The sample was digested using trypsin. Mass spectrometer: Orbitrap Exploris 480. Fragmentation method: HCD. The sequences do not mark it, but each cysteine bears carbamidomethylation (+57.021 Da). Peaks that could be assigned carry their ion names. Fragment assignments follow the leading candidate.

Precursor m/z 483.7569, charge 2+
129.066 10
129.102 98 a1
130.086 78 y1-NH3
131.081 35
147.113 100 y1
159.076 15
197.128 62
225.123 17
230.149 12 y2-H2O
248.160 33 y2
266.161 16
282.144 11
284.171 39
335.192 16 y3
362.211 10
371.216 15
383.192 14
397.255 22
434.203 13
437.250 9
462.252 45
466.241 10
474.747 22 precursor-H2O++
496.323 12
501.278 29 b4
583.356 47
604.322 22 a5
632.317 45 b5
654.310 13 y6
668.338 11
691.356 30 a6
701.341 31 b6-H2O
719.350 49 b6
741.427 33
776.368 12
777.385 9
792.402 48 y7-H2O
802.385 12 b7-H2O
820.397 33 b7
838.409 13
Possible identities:
- [Carbamyl]-LRSTMSTK | very likely, 90%
Calculated monoisotopic mass: 965.4964 Da; Precursor error: +2.9 ppm; Intensity explained: 58%; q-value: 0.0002